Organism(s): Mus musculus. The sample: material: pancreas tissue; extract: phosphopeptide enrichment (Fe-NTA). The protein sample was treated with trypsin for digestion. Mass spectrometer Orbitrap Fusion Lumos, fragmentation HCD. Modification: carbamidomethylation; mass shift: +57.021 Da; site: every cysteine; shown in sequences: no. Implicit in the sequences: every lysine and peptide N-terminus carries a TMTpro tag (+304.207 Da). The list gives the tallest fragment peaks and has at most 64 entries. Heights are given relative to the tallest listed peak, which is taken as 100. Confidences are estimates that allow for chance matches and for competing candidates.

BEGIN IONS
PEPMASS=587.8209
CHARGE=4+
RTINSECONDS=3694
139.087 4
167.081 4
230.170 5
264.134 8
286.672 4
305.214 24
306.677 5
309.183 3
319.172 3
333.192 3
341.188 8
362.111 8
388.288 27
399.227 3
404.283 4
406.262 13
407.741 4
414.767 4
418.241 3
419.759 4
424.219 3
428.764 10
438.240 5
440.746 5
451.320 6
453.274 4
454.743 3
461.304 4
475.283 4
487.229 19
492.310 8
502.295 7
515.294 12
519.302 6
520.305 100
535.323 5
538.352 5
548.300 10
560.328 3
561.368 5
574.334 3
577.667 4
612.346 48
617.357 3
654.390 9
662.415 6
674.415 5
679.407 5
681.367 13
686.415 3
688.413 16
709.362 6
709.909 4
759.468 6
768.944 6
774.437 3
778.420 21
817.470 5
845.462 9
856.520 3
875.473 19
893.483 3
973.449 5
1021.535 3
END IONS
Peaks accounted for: tag ion at 305.214, y6^2 at 306.677, y3 at 319.172, y7-98^2 at 341.188, int PPS(+79.97) at 362.111, b1 at 406.262, y4 at 418.241, int PPTQ at 424.219, y9-98^2 at 438.240, y9^2 at 487.229, a2 at 492.310, b2-18 at 502.295, y5 at 515.294, b2 at 520.305, int QK at 561.368, y6 at 612.346, b3 at 617.357, y10-98^2 at 654.390, int TQK at 662.415, b7-18^2 at 679.407, y7-98 at 681.367, b7^2 at 688.413, int PTQK at 759.468, y12-98^2 at 768.944, y8-98 at 778.420, y13-98^2 at 817.470, int PPTQK at 856.520, y9-98 at 875.473, y9 at 973.449
Potential peptides:
#1 TNPPTQKPPS(+79.97)PPVSGR	99%
Molecular formula: C88[13C]14H169N24[15N]4O32P
Precursor error: -0.1 ppm
Intensity explained: 68%
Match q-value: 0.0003
Neutral mass: 2347.254 Da
Order taken from the database: P4-K7, P8-S10, S14-R16